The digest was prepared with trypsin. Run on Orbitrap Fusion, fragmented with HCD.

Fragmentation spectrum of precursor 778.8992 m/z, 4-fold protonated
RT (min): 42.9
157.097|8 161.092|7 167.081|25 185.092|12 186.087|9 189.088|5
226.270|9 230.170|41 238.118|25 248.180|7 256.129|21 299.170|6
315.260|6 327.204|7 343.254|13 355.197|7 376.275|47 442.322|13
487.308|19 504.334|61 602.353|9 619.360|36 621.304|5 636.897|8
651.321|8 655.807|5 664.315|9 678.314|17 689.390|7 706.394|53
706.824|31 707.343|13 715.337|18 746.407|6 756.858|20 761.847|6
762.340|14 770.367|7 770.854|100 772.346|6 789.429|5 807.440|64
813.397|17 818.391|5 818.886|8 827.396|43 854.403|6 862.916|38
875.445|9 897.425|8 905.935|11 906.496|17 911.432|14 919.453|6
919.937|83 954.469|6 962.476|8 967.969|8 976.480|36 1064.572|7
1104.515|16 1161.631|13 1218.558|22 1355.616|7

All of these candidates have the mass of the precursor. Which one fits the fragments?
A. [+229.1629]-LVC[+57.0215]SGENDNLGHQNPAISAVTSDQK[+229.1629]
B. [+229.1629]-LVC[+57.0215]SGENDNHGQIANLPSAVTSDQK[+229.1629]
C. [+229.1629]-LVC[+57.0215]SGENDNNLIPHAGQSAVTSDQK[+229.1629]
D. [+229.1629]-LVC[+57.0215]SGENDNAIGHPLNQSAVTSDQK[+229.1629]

Answer B: [+229.1629]-LVC[+57.0215]SGENDNHGQIANLPSAVTSDQK[+229.1629]. Looking at matched b and y ions, we get 16 for A, 23 for B, 15 for C and 15 for D.

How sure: near certain, 99%
Fragment annotation:
* 157.097 = int. PS-CO
* 161.092 = int. TS-CO
* 167.081 = int. PS-H2O
* 185.092 = int. PS
* 186.087 = int. GQ
* 189.088 = int. TS
* 230.170 = tag ion
* 238.118 = int. PSA-H2O
* 256.129 = int. PSA
* 299.170 = int. GQI
* 315.260 = a1
* 343.254 = b1
* 355.197 = int. PSAV
* 376.275 = y1
* 442.322 = b2
* 487.308 = y2-NH3
* 504.334 = y2
* 602.353 = b3
* 619.360 = y3
* 678.314 = b10++
* 689.390 = b4
* 706.394 = y4
* 706.824 = b11++
* 746.407 = b5
* 761.847 = b12-H2O++
* 762.340 = b12-NH3++
* 770.854 = b12++
* 789.429 = y5-H2O
* 807.440 = y5
* 818.391 = b13-H2O++
* 818.886 = b13-NH3++
* 827.396 = b13++
* 854.403 = b14-NH3++
* 862.916 = b14++
* 875.445 = b6
* 919.937 = b15++
* 967.969 = b16-NH3++
* 976.480 = b16++
* 1064.572 = y8
* 1104.515 = b8
* 1161.631 = y9
* 1218.558 = b9
* 1355.616 = b10